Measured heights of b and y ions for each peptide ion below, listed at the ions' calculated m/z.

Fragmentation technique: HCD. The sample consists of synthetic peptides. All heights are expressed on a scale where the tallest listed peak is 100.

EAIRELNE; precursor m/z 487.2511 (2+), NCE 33
148.060	100 (y1)
201.087	21 (b2)
262.103	50 (y2)
470.272	19 (b4)
599.315	43 (b5)
660.331	45 (y5)
712.399	60 (b6)
773.415	69 (y6)
826.442	67 (b7)
844.452	19 (y7)

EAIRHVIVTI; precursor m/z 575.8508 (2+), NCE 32
132.102	14 (y1)
201.087	4 (b2)
233.150	78 (y2)
304.169	10 (b5^2)
332.218	8 (y3)
353.703	100 (b6^2)
410.245	88 (b7^2)
459.780	29 (b8^2)
470.272	10 (b4)
510.303	8 (b9^2)
607.331	55 (b5)
706.399	85 (b6)
819.484	83 (b7)
837.531	3 (y7)
918.552	59 (b8)
1019.600	7 (b9)

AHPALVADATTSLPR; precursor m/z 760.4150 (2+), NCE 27
209.103	100 (b2)
272.172	5 (y2)
306.156	2 (b3)
377.193	8 (b4)
472.288	2 (y4)
490.277	10 (b5)
573.336	3 (y5)
589.346	8 (b6)
656.367	49 (y13^2)
660.383	3 (b7)
674.383	3 (y6)
724.896	5 (y14^2)
745.420	10 (y7)
775.410	2 (b8)
860.447	10 (y8)
931.484	28 (y9)
1030.553	20 (y10)
1143.637	10 (y11)
1214.674	5 (y12)
1311.727	89 (y13)

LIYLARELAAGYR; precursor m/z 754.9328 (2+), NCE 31
175.119	100 (y1)
227.175	73 (b2)
338.182	13 (y2)
390.239	46 (b3)
395.204	13 (y3)
466.241	13 (y4)
503.775	12 (y9^2)
537.278	19 (y5)
560.317	8 (y10^2)
641.849	29 (y11^2)
650.362	38 (y6)
730.461	18 (b6)
779.405	45 (y7)
859.504	20 (b7)
972.588	10 (b8)
1043.625	28 (b9)
1114.662	22 (b10)
1171.683	23 (b11)
1334.747	39 (b12)

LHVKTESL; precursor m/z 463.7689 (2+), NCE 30
110.071	11 (Imm-H)
132.102	11 (y1)
219.134	20 (y2)
251.150	51 (b2)
350.219	15 (b3)
398.222	12 (b7^2)
407.227	100 (y7^2)
449.224	2 (y4)
577.319	15 (y5)
676.388	51 (y6)
708.404	6 (b6)
795.436	4 (b7)
813.446	9 (y7)